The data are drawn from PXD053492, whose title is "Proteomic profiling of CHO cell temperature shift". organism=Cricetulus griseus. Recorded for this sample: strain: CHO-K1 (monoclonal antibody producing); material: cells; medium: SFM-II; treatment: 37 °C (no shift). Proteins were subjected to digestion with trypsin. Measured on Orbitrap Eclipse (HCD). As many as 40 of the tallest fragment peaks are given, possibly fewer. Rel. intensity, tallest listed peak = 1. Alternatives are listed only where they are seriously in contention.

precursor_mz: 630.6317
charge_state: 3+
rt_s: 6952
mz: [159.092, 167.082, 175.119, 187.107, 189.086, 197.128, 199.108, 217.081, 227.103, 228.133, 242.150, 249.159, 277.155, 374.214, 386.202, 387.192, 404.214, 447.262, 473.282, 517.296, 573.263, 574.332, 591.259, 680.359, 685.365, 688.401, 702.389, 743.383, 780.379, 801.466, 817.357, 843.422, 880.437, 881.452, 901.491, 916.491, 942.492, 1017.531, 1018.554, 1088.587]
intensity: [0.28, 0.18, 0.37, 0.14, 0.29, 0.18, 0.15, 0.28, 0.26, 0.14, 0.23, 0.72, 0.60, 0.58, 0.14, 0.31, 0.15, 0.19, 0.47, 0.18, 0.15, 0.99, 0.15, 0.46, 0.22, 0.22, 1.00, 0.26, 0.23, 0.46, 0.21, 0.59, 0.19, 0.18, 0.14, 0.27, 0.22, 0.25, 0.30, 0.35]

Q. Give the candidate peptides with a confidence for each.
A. QMPSFPEMVYYIQEK (99%)

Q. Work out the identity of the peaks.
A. 386.202 = y3-H2O | 387.192 = y3-NH3 | 404.214 = y3 | 517.296 = y4 | 591.259 = b5 | 680.359 = y5 | 817.357 = b7 | 843.422 = y6 | 942.492 = y7
Looks chimeric with: LYIGLAGLATDVQTVAQR (3+, m/z 630.35): 175.119 = y1 | 277.155 = b2 | 374.214 = y3 | 447.262 = b4 | 473.282 = y4 | 574.332 = y5 | 688.401 = b7 | 702.389 = y6 | 1017.531 = y9